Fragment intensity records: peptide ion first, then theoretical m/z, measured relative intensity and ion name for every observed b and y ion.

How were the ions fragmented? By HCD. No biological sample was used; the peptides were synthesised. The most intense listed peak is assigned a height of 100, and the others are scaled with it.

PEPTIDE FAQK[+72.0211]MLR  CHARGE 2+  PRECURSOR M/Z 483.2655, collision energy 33
175.119: 29 y1
219.113: 18 b2
288.203: 17 y2
310.183: 1 y4^2+
347.171: 4 b3
374.213: 4 y5^2+
409.731: 2 y6^2+
419.243: 36 y3
547.287: 2 b4
619.360: 62 y4
678.328: 1 b5
747.418: 100 y5
818.455: 68 y6

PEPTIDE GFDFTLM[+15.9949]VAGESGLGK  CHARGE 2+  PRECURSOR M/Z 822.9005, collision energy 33
147.113: 100 y1
204.134: 42 y2
205.097: 30 b2
320.124: 34 b3
461.272: 23 y5
467.193: 11 b4
647.336: 29 y7
718.373: 45 y8
817.441: 27 y9
964.477: 16 y10
1178.609: 17 y12

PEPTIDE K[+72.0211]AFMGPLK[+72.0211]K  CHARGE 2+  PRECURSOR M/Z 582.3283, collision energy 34
147.113: 39 y1
272.160: 55 b2
304.149: 6 b5^2+
347.229: 49 y2
419.229: 91 b3
460.313: 8 y3
557.366: 35 y4
614.387: 89 y5
745.428: 59 y6
892.496: 100 y7
963.533: 46 y8

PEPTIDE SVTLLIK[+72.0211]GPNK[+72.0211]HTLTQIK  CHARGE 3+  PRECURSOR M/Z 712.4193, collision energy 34
147.113: 30 y1
187.108: 54 b2
260.197: 21 y2
288.155: 48 b3
388.255: 10 y3
401.239: 19 b4
489.303: 20 y4
514.324: 13 b5
520.809: 3 y8^2+
602.387: 12 y5
626.356: 32 y10^2+
654.867: 100 y11^2+
703.435: 26 y6
754.925: 89 y12^2+
811.467: 47 y13^2+
840.494: 32 y7
868.009: 21 y14^2+
924.551: 4 y15^2+
975.075: 7 y16^2+
1040.610: 14 y8
1095.641: 18 b10
1154.653: 9 y9
1251.706: 24 y10
1308.727: 72 y11
1508.843: 17 y12
1621.927: 4 y13

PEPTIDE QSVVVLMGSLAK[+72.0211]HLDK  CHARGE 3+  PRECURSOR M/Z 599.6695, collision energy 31
147.113: 100 y1
216.098: 19 b2
315.166: 7 b3
512.283: 10 y4
513.303: 10 b5
520.790: 5 y9^2+
586.311: 37 y10^2+
626.387: 14 b6
642.853: 17 y11^2+
643.363: 11 b12^2+
692.387: 17 y12^2+
712.399: 28 y5
783.436: 17 y6
814.449: 1 b8
896.520: 15 y7
901.481: 3 b9
1040.573: 29 y9
1171.614: 17 y10
1285.718: 12 b12

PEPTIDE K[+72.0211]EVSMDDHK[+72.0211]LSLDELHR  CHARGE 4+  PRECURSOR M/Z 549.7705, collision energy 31
156.593: 28 y2^2+
175.119: 51 y1
213.135: 17 y3^2+
258.637: 1 b4^2+
277.656: 8 y4^2+
312.178: 80 y2
328.182: 5 y8^3+
330.166: 91 b2
335.169: 13 y5^2+
391.711: 16 y6^2+
394.887: 2 y9^3+
425.262: 51 y3
429.234: 43 b3
435.227: 16 y7^2+
440.574: 9 y10^3+
472.222: 11 b11^3+
478.916: 10 y11^3+
491.769: 11 y8^2+
507.713: 2 b8^2+
516.266: 11 b4
517.258: 6 y12^3+
554.305: 51 y4
560.939: 1 y13^3+
589.949: 15 y14^3+
591.273: 1 b14^3+
591.828: 8 y9^2+
607.772: 34 b9^2+
622.972: 11 y15^3+
647.307: 4 b5
660.357: 17 y10^2+
664.314: 16 b10^2+
665.986: 1 y16^3+
669.331: 100 y5
674.654: 1 b16^3+
707.830: 10 b11^2+
717.870: 9 y11^2+
762.334: 2 b6
775.384: 28 y12^2+
782.416: 18 y6
821.885: 6 b13^2+
840.904: 25 y13^2+
869.448: 40 y7
877.361: 6 b7
884.420: 55 y14^2+
886.406: 2 b14^2+
942.948: 1 b15^2+
982.532: 21 y8
998.476: 6 y16^2+
1011.478: 1 b16^2+
1014.420: 3 b8
1182.648: 9 y9
1214.536: 6 b9
1327.620: 1 b10
1549.760: 1 y12
1642.763: 1 b13

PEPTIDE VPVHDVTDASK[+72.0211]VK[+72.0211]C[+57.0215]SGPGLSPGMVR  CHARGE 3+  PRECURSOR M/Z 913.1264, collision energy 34
175.119: 33 y1
197.128: 5 b2
274.187: 12 y2
280.155: 2 y5^2+
323.671: 2 y6^2+
405.228: 3 y3
433.256: 9 b4
457.250: 13 y9^2+
462.249: 7 y4
485.761: 4 y10^2+
548.283: 23 b5
559.302: 91 y5
611.309: 4 b11^2+
646.334: 86 y6
647.351: 57 b6
748.399: 9 b7
759.418: 17 y7
816.440: 17 y8
863.426: 21 b8
913.492: 100 y9
934.463: 36 b9
970.514: 64 y10
1021.495: 36 b10
1057.546: 69 y11
1153.062: 4 y21^2+
1221.611: 40 b11
1320.679: 36 b12
1520.796: 8 b13

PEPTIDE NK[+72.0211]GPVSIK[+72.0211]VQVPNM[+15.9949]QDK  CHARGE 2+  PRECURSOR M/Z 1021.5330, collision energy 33
147.113: 2 y1
262.140: 2 y2
315.166: 45 b2
372.188: 17 b3
390.198: 5 y3
537.234: 6 y4
568.309: 7 b5
651.277: 5 y5
655.341: 2 b6
748.329: 100 y6
768.425: 3 b7
826.937: 1 b14^2+
847.398: 18 y7
968.541: 3 b8
975.456: 12 y8
1067.609: 2 b9
1074.525: 19 y9
1195.668: 3 b10
1274.641: 20 y10
1294.737: 2 b11
1387.725: 6 y11
1474.757: 11 y12
1670.878: 2 y14
1727.900: 4 y15

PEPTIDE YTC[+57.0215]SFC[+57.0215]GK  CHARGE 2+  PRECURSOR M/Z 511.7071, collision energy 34
147.113: 8 y1
204.134: 20 y2
265.118: 18 b2
364.165: 58 y3
379.652: 8 y6^2+
425.149: 1 b3
430.175: 5 y7^2+
511.233: 30 y4
598.265: 63 y5
758.296: 100 y6
859.344: 60 y7

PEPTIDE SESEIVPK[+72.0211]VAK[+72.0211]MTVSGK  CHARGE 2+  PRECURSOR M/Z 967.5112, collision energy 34
147.113: 14 y1
204.134: 7 y2
217.082: 31 b2
291.166: 9 y3
304.114: 9 b3
433.157: 22 b4
491.282: 5 y5
546.241: 12 b5
622.323: 7 y6
645.360: 25 y11^2+
865.948: 7 b15^2+
893.476: 11 y8
992.544: 10 y9
1289.713: 100 y11
1388.782: 19 y12

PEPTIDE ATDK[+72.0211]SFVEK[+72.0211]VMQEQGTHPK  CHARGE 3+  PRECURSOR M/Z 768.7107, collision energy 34
122.586: 1 y2^2+
147.113: 10 y1
173.092: 19 b2
244.166: 54 y2
288.119: 4 b3
288.137: 1 b5^2+
334.180: 9 y6^2+
381.224: 19 y3
462.730: 3 y8^2+
482.272: 4 y4
488.235: 6 b4
528.251: 9 y9^2+
539.294: 27 y5
575.267: 4 b5
577.785: 3 y10^2+
667.352: 20 y6
677.843: 6 y11^2+
722.336: 6 b6
742.364: 4 y12^2+
791.898: 8 y13^2+
796.395: 41 y7
821.404: 9 b7
865.433: 7 y14^2+
883.419: 3 b14^2+
908.949: 16 y15^2+
924.453: 42 y8
950.447: 15 b8
1009.007: 2 y16^2+
1055.494: 100 y9
1066.520: 4 y17^2+
1150.563: 5 b9
1154.562: 46 y10
1249.631: 2 b10
1354.678: 17 y11
1483.721: 19 y12
1582.789: 6 y13

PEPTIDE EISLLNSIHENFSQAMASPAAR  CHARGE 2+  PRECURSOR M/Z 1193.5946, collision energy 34
175.119: 100 y1
243.134: 10 b2
330.166: 13 b3
414.246: 10 y4
443.250: 10 b4
774.393: 15 y8
1136.595: 12 b10
1250.595: 10 y12
1379.637: 19 y13
1516.696: 27 y14